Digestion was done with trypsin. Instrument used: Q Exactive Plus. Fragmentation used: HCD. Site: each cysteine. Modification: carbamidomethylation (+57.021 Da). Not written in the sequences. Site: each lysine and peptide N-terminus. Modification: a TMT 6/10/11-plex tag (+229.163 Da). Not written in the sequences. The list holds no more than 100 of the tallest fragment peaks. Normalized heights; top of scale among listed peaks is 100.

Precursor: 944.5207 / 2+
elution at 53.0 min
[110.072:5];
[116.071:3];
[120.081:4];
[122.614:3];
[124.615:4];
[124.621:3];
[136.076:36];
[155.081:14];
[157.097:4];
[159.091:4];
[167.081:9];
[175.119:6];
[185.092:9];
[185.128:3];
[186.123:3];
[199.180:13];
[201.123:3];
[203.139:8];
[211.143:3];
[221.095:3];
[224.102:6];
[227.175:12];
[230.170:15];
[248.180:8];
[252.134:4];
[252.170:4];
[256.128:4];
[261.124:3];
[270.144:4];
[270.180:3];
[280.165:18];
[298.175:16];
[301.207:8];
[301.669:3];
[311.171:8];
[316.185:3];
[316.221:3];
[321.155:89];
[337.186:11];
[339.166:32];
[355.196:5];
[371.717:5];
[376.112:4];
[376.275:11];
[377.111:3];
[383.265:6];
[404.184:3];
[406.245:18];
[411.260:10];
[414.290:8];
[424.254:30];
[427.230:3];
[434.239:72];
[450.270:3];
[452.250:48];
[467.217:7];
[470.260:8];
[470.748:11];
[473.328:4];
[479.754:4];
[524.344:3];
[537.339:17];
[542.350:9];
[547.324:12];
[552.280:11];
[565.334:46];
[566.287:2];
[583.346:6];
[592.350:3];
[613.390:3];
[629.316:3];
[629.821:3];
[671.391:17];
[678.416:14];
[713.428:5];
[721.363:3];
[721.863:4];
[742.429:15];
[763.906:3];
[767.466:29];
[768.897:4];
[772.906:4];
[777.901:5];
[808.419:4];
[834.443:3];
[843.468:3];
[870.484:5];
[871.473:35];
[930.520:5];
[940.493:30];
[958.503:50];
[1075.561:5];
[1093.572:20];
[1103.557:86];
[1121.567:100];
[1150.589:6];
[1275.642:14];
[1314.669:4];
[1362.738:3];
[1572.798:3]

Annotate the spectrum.
136.076 Imm-Y | 185.128 y(2)-H2O | 203.139 y(2) | 230.170 cleaved tag | 252.134 internal PGP | 280.165 internal PSL-H2O | 298.175 internal PSL | 301.207 b(1) | 316.221 y(3) | 339.166 internal PGPS | 355.196 internal GPSL | 411.260 internal PSLI | 414.290 b(2) | 452.250 internal PGPSL | 524.344 b(3)-H2O | 542.350 b(3) | 565.334 internal PGPSLI | 613.390 y(6) | 671.391 b(4) | 742.429 b(5) | 767.466 y(8) | 871.473 b(6) | 930.520 y(9) | 940.493 b(7)-H2O | 958.503 b(7) | 1093.572 a(8) | 1103.557 b(8)-H2O | 1121.567 b(8) | 1275.642 b(10) | 1572.798 b(13)

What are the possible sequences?
AIQEAESYPGPSLIIA
Assignment confidence: firm

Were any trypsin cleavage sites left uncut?
No missed sites.